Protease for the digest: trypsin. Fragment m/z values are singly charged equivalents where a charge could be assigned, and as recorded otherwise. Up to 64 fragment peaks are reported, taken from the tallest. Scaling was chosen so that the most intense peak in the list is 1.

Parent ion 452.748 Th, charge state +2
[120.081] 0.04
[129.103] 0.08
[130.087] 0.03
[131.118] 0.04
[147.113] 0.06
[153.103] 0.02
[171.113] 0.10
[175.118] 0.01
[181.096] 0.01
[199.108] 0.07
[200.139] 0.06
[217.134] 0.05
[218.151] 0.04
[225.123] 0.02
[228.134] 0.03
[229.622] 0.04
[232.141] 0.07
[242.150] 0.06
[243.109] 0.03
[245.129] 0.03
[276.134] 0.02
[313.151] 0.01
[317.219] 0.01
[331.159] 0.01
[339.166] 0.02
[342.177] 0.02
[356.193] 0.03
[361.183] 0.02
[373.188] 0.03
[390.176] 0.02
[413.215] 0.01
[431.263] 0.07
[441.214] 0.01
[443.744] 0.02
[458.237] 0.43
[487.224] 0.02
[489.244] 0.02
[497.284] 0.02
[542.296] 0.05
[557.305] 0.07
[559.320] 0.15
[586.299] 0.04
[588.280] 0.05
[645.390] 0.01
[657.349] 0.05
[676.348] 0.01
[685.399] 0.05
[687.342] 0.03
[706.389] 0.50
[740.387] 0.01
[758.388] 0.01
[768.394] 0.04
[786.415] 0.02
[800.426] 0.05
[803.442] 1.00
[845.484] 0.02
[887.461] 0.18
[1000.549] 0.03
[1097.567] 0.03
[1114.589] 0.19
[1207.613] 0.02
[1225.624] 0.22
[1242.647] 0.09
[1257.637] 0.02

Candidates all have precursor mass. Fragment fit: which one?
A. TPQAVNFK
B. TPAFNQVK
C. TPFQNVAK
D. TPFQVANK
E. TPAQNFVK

C, TPFQNVAK. The b and y ion matches total 5 for A, 5 for B, 11 for C, 7 for D and 5 for E.

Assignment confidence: very high
Labelled peaks: 120.081 (F immonium), 129.103 (y1-H2O), 130.087 (y1-NH3), 147.113 (y1), 171.113 (a2), 181.096 (b2-H2O), 199.108 (b2), 200.139 (y2-H2O), 217.134 (int. PF-CO), 218.151 (y2), 243.109 (int. QN), 245.129 (int. PF), 276.134 (int. FQ), 317.219 (y3), 342.177 (int. QNV), 373.188 (int. PFQ), 390.176 (int. FQN), 413.215 (int. QNVA), 431.263 (y4), 443.744 (precursor-H2O^2+), 489.244 (int. FQNV), 542.296 (y5-NH3), 559.320 (y5), 586.299 (int. PFQNV), 588.280 (b5), 687.342 (b6), 706.389 (y6), 758.388 (b7), 786.415 (y7-NH3), 803.442 (y7)